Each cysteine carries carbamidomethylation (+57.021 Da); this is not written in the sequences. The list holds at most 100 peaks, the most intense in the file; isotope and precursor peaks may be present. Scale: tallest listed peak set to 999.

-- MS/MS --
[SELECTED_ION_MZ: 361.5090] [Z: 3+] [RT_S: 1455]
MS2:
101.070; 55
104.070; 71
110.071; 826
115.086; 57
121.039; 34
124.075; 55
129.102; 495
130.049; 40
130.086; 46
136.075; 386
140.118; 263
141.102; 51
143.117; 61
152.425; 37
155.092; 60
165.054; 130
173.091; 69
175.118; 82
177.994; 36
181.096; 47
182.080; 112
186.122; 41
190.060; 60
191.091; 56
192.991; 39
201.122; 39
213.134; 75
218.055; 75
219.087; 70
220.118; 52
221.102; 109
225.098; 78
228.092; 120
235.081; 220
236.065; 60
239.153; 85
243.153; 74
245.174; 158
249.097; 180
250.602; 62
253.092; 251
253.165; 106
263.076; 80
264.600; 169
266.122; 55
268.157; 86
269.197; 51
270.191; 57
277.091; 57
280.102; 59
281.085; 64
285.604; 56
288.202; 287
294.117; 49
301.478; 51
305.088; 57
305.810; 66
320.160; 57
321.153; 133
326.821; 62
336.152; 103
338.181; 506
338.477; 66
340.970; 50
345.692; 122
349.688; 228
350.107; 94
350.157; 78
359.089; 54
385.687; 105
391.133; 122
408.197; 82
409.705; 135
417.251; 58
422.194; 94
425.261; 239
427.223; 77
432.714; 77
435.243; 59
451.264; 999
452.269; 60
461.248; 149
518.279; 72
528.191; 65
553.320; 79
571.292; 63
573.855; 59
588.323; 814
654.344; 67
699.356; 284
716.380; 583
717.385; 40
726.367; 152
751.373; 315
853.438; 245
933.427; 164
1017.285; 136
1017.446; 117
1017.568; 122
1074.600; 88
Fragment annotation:
y1: 182.080
y2: 338.181
y3: 451.264
y4: 588.323
y5: 716.380
y6: 853.438
y6^2: 427.223
y2-17: 321.153
y4-17: 571.292
y5-17: 699.356
b3-17: 350.107
immonium Q: 101.070
immonium H: 110.071
immonium Y: 136.075
y3 iso1: 452.269
y5 iso1: 717.385
ID: NDHQHIRY (99%)
Mods: none; Formula: C46H67N17O14; Monoisotopic mass: 1081.5053 Da; Intensity explained: 39%; Backbone bonds with an ion: 6 of 7; Source protein: Galactose-1-phosphate uridylyltransferase (GALT, P07902); Measured neutral mass: 1081.505 Da; Order taken from the database: N1-D2

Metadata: Experimental condition: organism: Homo sapiens infected with Mycobacterium bovis BCG; strain: THP-1; material: macrophage-like cells (PMA-differentiated); treatment: infection with BCG-GFP; extract: HLA class I-bound peptides (W6/32 immunoprecipitation); fraction: pooled odd HPLC fractions. Undigested sample; no protease applied. The measurements were made on Orbitrap Fusion Lumos.